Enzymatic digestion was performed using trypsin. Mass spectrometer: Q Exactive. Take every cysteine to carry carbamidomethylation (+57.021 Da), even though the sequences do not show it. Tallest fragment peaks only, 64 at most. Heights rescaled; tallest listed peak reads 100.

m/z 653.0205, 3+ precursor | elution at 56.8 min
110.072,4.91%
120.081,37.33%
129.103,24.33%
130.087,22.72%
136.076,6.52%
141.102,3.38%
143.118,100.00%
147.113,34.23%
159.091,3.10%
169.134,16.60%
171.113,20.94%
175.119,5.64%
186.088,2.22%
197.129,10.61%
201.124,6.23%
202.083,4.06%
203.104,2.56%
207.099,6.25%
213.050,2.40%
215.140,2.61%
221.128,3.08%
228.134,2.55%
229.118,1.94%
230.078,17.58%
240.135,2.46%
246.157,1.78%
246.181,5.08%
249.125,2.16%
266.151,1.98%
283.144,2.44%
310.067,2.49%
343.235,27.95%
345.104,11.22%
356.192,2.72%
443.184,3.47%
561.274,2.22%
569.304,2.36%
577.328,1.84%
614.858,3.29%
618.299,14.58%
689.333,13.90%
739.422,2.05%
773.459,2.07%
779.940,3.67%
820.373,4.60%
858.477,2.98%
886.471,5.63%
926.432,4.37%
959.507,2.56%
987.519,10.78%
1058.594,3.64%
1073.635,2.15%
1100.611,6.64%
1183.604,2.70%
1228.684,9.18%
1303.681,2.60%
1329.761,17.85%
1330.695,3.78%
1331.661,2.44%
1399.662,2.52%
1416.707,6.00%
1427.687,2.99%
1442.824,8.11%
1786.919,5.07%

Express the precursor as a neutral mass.
M = (m/z − 1.00728) × 3 = 1956.040 Da.

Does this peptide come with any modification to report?
No modification to report.

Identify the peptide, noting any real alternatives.
GLNDDLTGIERPVSFPVK
How sure: high, 99%

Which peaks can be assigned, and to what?
y1 at 147.113; y2 at 246.181; y3 at 343.235; y5 at 577.328; y7 at 773.459; y9 at 1058.594; y11 at 1228.684; y11++ at 614.858; y12 at 1329.761; y13 at 1442.824; y16 at 1786.919; b2 at 171.113; y1-H2O at 129.103; y1-NH3 at 130.087; a2 at 143.118; internal PV-CO at 169.134; internal PV at 197.129; internal DL-CO at 201.124; internal ND-CO at 202.083; internal LT at 215.140; internal LN at 228.134; internal DL at 229.118; internal ND at 230.078; internal NDD at 345.104; F immonium at 120.081

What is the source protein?
Aspartate--ammonia ligase (asnA, A0AAE6IU00, Treponema phagedenis), residues 54 to 71.

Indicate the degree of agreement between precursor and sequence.
The theoretical m/z is 653.0178, which gives an error of +4.1 ppm.